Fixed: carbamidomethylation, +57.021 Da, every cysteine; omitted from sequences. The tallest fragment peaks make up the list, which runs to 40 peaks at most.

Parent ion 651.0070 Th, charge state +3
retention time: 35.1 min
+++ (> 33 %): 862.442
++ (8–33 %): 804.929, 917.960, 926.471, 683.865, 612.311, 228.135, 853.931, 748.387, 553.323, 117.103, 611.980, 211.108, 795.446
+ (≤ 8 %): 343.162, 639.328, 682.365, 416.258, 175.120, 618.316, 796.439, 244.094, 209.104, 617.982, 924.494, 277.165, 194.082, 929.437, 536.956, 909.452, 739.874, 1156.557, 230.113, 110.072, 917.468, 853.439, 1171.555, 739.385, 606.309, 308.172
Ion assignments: 110.072 [imm. H], 175.120 [y1], 211.108 [b2-NH3], 228.135 [b2], 244.094 [QD internal], 277.165 [y4 2+], 343.162 [b3], 416.258 [y3], 536.956 [y13 3+], 553.323 [y4], 617.982 [y15 3+], 618.316 [y15 3+ isotope], 682.365 [y5], 683.865 [y11 2+], 739.385 [y12-H2O 2+], 739.874 [y12-NH3 2+], 748.387 [y12 2+], 795.446 [y6], 804.929 [y13 2+], 853.439 [y14-H2O 2+], 853.931 [y14-NH3 2+], 862.442 [y14 2+], 917.468 [y15-H2O 2+], 917.960 [y15-NH3 2+], 924.494 [y7], 926.471 [y15 2+], 1156.557 [b10]
Best hit: VQDLETRNAELEHQLR
ID confidence: high, 99%
Alternative assignments: -
Modifications: none; Precursor mass error: +3.7 ppm; Bond coverage: 11 of 15; Protein match: Homer protein homolog 3 (HOMER3, Q9NSC5); Protein positions: 297-312; Measured neutral mass: 1949.999 Da; Stretches of unproven order: T6-A9, Q14-L15

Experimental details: The sample originates from Homo sapiens. Protease: trypsin. Tandem mass spectra were obtained by HCD.